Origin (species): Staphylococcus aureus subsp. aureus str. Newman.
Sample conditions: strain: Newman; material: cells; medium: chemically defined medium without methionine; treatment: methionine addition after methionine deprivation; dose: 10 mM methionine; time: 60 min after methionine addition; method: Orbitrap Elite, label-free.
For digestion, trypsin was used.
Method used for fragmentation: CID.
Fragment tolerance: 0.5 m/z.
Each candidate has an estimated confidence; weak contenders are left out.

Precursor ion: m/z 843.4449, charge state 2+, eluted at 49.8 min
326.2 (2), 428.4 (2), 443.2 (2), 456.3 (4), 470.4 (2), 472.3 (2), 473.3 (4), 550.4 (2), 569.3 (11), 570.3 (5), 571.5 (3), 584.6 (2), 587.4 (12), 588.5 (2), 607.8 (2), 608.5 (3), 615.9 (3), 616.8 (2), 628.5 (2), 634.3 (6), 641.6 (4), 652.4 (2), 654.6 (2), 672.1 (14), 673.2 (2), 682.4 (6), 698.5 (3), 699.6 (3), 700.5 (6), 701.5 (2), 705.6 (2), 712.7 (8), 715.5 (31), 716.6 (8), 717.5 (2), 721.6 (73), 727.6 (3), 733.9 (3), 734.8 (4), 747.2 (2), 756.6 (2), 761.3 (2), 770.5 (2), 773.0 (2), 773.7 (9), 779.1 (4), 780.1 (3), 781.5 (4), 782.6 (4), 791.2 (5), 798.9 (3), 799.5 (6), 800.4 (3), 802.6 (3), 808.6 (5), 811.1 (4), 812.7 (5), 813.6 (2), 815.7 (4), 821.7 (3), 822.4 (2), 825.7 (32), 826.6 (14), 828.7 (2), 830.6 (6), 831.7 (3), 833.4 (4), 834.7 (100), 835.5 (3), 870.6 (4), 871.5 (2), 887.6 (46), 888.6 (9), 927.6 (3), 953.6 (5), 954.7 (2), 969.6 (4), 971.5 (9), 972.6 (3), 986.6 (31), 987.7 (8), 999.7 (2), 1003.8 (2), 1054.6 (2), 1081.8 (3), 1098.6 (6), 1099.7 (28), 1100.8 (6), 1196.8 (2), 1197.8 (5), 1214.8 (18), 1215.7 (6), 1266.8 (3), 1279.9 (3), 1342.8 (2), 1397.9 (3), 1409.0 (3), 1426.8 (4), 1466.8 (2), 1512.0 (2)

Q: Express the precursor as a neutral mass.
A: Result 1684.875 Da; calc: (m/z − 1.00728) × 2.

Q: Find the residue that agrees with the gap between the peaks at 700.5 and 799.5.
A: The gap equals 99.0 and corresponds to valine (V), which has a residue mass of 99.1.

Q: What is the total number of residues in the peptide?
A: 15 residues long.

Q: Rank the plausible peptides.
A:
* EDVKDIVGDKNAINR	99%

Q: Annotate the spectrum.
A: 326.2 -> b3-H2O; 456.3 -> y4-NH3; 472.3 -> b4; 473.3 -> y4; 569.3 -> b5-H2O; 587.4 -> b5 or y5; 672.1 -> y12^2; 682.4 -> b6-H2O; 698.5 -> y6-NH3; 700.5 -> b6; 701.5 -> b6 M+1; 712.7 -> y13-H2O^2; 715.5 -> y6; 716.6 -> y6 M+1; 721.6 -> y13^2; 779.1 -> y14^2; 781.5 -> b7-H2O; 799.5 -> b7; 800.4 -> b7 M+1; 830.6 -> y7; 831.7 -> y7 M+1; 834.7 -> precursor-H2O^2; 887.6 -> y8; 888.6 -> y8 M+1; 953.6 -> b9-H2O; 969.6 -> y9-NH3; 971.5 -> b9; 972.6 -> b9 M+1; 986.6 -> y9; 987.7 -> y9 M+1; 1099.7 -> y10; 1100.8 -> y10 M+1; 1197.8 -> y11-NH3; 1214.8 -> y11; 1215.7 -> y11 M+1; 1342.8 -> y12; 1397.9 -> b13; 1512.0 -> b14

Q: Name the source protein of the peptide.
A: HesA/MoeB(Molybdopterin biosynthesis)/ThiF family protein (NWMN_1530, A0A0H3K8V9), residues 201 to 215.